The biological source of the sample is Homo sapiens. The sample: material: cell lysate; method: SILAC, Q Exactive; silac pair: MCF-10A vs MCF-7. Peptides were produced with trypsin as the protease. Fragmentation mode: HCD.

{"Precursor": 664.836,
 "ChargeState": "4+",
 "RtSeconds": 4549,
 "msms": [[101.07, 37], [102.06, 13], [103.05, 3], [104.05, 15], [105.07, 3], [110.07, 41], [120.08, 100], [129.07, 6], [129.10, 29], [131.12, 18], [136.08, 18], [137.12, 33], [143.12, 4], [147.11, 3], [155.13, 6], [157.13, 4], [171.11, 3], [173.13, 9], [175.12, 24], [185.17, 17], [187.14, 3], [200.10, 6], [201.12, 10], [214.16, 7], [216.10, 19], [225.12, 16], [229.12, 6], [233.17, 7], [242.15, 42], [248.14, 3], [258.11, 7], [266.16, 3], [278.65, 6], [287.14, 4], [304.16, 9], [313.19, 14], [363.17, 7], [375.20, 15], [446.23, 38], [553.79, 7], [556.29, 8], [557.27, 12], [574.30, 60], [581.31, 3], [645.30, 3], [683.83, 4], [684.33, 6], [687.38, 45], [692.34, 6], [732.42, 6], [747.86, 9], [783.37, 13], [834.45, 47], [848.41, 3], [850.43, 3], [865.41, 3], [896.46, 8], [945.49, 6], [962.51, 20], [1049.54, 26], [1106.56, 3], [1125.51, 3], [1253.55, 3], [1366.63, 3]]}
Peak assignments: 175.12 = y1, 304.16 = y2, 375.20 = y3, 446.23 = y4, 574.30 = y5, 687.38 = y6, 834.45 = y7, 962.51 = y8, 1049.54 = y9, 848.41 = y22³⁺, 242.15 = b2, 313.19 = b3, 1106.56 = b10, 553.79 = b10²⁺, 683.83 = b12²⁺, 747.86 = b13²⁺, 287.14 = y2-NH3, 557.27 = y5-NH3, 278.65 = y5-H2O²⁺, 225.12 = b2-NH3, 214.16 = a2, 173.13 = internal IS-CO, 200.10 = internal QA, 201.12 = internal IS, 216.10 = internal SQ, 258.11 = internal EQ, 363.17 = internal SQF, 101.07 = Q immonium, 102.06 = E immonium, 104.05 = M immonium, 120.08 = F immonium
Possible sequences: {"IQASTMAFKQMEQISQFLQAAER": "almost certain, 99%"}
Modifications: none
Elemental formula: C115H186N32O36S2
Explained intensity: 69%
Cleavages seen: 15 of 22
From protein: Transgelin-2 (TAGLN2, P37802)
Location: 80-102
Species: Homo sapiens
Precursor neutral mass: 2655.315 Da